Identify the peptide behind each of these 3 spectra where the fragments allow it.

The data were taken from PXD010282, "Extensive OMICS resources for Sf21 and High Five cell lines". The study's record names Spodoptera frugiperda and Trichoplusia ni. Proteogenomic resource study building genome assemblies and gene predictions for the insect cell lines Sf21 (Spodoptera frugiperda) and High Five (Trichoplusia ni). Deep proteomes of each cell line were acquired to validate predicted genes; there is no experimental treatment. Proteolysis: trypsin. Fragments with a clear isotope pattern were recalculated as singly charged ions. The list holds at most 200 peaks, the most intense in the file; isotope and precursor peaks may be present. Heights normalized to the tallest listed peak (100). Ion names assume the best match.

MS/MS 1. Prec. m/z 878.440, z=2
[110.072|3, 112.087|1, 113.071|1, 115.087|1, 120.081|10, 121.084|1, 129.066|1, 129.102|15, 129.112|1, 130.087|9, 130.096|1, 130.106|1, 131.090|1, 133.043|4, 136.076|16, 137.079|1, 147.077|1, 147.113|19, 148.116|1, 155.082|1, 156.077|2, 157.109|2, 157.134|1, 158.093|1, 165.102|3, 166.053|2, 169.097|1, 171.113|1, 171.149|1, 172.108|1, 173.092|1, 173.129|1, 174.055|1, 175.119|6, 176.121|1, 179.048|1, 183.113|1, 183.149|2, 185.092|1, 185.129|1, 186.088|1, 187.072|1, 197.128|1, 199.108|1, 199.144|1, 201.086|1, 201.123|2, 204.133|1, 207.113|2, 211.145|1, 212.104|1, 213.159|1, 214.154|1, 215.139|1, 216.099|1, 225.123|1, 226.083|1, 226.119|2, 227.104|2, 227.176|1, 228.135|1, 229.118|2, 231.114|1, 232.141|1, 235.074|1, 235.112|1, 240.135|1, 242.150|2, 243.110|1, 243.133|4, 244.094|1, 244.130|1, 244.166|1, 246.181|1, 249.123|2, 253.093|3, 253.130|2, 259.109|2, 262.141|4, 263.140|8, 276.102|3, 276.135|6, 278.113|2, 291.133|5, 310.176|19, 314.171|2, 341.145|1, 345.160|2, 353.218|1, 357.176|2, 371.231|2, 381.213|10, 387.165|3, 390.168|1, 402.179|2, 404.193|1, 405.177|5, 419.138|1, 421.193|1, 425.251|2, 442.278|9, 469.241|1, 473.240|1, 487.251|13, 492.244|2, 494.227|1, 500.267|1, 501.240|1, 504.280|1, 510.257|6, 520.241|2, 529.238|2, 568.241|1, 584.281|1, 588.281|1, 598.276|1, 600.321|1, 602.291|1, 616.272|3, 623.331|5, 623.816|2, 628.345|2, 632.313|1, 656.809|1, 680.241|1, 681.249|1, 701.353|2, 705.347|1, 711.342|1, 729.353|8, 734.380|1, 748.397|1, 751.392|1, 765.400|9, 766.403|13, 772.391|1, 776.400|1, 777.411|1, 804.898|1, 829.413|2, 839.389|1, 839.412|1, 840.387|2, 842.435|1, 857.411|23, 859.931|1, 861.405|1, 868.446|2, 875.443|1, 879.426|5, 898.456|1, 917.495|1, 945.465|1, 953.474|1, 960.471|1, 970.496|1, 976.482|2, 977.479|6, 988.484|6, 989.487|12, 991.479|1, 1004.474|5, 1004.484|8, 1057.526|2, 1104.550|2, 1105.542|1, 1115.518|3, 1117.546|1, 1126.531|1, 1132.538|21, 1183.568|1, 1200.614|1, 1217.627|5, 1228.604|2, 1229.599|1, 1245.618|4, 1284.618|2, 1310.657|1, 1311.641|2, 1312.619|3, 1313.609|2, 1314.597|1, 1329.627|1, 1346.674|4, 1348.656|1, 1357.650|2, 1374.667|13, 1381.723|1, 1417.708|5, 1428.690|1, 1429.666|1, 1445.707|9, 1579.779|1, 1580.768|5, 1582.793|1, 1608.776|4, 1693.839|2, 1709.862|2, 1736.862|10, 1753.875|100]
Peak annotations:
147.113 y_1
310.176 y_2
381.213 y_3
510.257 y_4
751.392 y_6
898.456 y_7
529.238 b_4
616.272 b_5
729.353 b_6
857.411 b_7
1004.484 b_8
1132.538 b_9
1245.618 b_10
1374.667 b_11
1445.707 b_12
1608.776 b_13
129.102 y_1-H2O
130.087 y_1-NH3
492.244 y_4-H2O
734.380 y_6-NH3
1580.768 y_13-H2O
711.342 b_6-H2O
839.412 b_7-H2O
840.387 b_7-NH3
494.227 b_8-NH3²⁺
1115.518 b_9-NH3
1228.604 b_10-NH3
1357.650 b_11-NH3
1428.690 b_12-NH3
129.112 a_1
501.240 a_4
829.413 a_7
976.482 a_8
1104.550 a_9
1217.627 a_10
1346.674 a_11
1417.708 a_12
314.171 int LEA
404.193 int QFQ
112.087 imm. R-NH3
120.081 imm. F
136.076 imm. Y
121.084 imm. F 13C
131.090 y_1-NH3 13C
137.079 imm. Y 13C
148.116 y_1 13C
977.479 a_8 13C
1229.599 b_10-NH3 13C
Ranked matches:
* RENESLQFQLEAYK selected as M+1 (very high)
Elemental formula: C77H119N21O26
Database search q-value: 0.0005
Residues the ladder does not order: R1-E4

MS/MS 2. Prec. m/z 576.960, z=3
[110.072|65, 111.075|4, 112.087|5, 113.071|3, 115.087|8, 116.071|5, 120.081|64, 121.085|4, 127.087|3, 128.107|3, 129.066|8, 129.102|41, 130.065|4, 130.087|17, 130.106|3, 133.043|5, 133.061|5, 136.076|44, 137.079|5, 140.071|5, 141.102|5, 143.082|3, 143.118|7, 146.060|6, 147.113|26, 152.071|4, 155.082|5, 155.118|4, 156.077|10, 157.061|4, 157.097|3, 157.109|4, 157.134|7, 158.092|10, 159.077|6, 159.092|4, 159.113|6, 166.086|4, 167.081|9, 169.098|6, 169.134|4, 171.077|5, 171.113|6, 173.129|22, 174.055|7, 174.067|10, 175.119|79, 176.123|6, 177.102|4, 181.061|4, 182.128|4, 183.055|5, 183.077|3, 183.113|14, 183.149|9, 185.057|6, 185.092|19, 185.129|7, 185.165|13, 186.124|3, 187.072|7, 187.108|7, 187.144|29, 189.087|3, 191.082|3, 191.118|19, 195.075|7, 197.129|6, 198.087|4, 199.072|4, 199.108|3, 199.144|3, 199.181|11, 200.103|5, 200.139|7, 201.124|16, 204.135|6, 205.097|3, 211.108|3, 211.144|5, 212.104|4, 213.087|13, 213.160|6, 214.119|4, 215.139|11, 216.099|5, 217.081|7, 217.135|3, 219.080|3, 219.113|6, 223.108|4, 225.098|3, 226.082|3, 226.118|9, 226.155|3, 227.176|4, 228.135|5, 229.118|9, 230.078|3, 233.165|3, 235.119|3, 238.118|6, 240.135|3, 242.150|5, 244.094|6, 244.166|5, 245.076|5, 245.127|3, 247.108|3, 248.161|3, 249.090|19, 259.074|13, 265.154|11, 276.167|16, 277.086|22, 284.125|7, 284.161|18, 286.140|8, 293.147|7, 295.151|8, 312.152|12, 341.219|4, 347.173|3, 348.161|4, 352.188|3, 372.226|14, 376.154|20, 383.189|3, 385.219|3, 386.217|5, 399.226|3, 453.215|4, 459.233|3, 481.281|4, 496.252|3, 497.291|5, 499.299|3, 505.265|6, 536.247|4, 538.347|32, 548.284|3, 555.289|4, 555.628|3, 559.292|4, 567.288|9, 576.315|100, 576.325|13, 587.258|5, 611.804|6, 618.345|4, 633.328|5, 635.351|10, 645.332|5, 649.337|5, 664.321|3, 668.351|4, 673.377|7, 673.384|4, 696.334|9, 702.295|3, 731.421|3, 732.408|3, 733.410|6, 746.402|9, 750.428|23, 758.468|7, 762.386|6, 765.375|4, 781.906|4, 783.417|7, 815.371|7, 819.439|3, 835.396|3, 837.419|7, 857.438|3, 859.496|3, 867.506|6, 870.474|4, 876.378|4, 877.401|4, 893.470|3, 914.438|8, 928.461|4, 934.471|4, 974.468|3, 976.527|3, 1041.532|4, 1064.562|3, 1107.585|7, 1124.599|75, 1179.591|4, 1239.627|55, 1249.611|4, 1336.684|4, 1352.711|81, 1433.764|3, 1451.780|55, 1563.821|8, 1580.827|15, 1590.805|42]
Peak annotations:
175.119 y_1
538.347 y_4
750.428 y_6
1124.599 y_9
1239.627 y_10
1352.711 y_11
1451.780 y_12
1580.827 y_13
277.086 b_2
376.154 b_3
157.109 y_1-H2O
158.092 y_1-NH3
295.151 y_2-NH3
976.527 y_8-NH3
611.804 y_10-NH3²⁺
668.351 y_11-NH3²⁺
1433.764 y_12-H2O
781.906 y_13-H2O²⁺
213.087 b_2-CH4SO
259.074 b_2-H2O
914.438 b_8-CH4SO
249.090 a_2
348.161 a_3
555.289 prec-CH4SO³⁺
185.165 int VI-CO
199.181 int LL-CO
201.124 int EV-CO
211.108 int EV-H2O
213.160 int VI
219.080 int MS
227.176 int LL
229.118 int EV
576.315 int PDLLH
110.072 imm. H
112.087 imm. R-NH3
111.075 imm. H 13C
176.123 y_1 13C
555.628 prec-CH4SO³⁺ 13C
Ranked matches:
* M[+15.9949]EVIDMSRPDLLHR selected as M+1 (very high)
Elemental formula: C72H122N22O23S2
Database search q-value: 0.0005
Residues the ladder does not order: M6-R8, P9-D10, L11-H13

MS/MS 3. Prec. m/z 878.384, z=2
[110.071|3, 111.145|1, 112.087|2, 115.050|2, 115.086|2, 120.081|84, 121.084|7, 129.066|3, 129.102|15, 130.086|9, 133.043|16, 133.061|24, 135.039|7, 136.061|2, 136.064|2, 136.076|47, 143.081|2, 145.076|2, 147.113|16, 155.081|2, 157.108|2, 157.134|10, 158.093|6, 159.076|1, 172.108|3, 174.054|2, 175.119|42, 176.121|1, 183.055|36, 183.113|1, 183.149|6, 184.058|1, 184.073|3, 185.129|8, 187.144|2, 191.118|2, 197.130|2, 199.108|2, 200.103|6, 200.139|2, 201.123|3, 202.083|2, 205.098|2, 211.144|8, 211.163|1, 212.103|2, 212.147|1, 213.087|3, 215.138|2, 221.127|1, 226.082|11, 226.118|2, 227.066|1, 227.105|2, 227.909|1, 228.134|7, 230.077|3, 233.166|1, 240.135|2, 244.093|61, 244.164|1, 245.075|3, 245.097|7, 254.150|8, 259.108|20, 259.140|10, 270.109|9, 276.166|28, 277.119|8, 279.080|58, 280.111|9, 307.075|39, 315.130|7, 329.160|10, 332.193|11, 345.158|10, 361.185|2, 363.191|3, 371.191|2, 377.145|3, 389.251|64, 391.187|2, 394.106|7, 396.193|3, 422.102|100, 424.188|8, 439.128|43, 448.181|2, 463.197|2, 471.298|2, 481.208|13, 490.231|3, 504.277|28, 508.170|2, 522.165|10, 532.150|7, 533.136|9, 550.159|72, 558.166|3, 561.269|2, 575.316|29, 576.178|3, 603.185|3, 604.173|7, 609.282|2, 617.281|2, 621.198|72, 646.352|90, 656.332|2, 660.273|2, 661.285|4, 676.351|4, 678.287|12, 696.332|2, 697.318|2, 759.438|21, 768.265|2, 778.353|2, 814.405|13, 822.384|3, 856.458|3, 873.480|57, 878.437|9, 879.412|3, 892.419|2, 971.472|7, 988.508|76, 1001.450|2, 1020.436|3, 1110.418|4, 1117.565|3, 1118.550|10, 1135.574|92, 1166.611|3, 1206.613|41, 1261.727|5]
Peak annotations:
175.119 y_1
276.166 y_2
389.251 y_3
504.277 y_4
575.316 y_5
646.352 y_6
759.438 y_7
873.480 y_8
988.508 y_9
1135.574 y_10
1206.613 y_11
307.075 b_2
422.102 b_3
550.159 b_4
621.198 b_5
768.265 b_6
1110.418 b_9
157.108 y_1-H2O
158.093 y_1-NH3
259.140 y_2-NH3
856.458 y_8-NH3
971.472 y_9-NH3
1117.565 y_10-H2O
1118.550 y_10-NH3
532.150 b_4-H2O
533.136 b_4-NH3
603.185 b_5-H2O
604.173 b_5-NH3
279.080 a_2
394.106 a_3
522.165 a_4
115.086 int AA-CO
143.081 int AA
157.134 int IA-CO
172.108 int QA-CO
185.129 int IA
187.144 int IT-CO
197.130 int IT-H2O
200.103 int QA
200.139 int NI-CO
202.083 int DN-CO
215.138 int IT
228.134 int NI
230.077 int DN
244.093 int DQ
315.130 int DQA
371.191 int IAAD
377.145 int FDN
448.181 int AFDN
490.231 int FDNI
112.087 imm. R-NH3
120.081 imm. F
136.076 imm. Y
121.084 imm. F 13C
176.121 y_1 13C
245.097 int DQ 13C
Ranked matches:
* C[+39.9949]YDQAFDNIAADITR (moderate)